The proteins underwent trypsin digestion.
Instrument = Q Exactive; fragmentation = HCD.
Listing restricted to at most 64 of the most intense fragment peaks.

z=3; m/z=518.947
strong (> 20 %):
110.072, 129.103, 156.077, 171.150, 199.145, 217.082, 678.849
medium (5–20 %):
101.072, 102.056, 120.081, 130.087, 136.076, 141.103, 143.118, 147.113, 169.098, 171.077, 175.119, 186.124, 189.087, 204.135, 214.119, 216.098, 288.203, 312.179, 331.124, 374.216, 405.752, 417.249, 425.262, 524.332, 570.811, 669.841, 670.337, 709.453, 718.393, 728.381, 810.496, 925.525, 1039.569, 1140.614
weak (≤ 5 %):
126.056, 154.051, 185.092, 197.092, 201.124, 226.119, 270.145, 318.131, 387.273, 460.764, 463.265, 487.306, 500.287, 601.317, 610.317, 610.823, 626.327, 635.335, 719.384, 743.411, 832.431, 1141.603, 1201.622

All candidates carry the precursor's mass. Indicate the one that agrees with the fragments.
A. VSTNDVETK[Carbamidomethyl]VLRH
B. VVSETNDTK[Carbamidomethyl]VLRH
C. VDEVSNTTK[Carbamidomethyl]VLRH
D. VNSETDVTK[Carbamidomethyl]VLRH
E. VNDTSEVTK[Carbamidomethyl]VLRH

Answer: B

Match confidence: 0.90
Annotation:
ion	m/z
imm(E)	102.056
imm(H)	110.072
y_1	156.077
a_2	171.150
int(SE-28)	189.087
b_2	199.145
int(TN)	216.098
int(SE)	217.082
y_2	312.179
int(SET)	318.131
int(TND)	331.124
y_6(2+)	405.752
y_3	425.262
y_7(2+)	463.265
y_4	524.332
y_9(2+)	570.811
y_10-18(2+)	626.327
y_10(2+)	635.335
y_11-18(2+)	669.841
y_11-17(2+)	670.337
y_11(2+)	678.849
y_5	709.453
y_12-18(2+)	719.384
y_12(2+)	728.381
y_6	810.496
y_7	925.525
y_8	1039.569
y_9	1140.614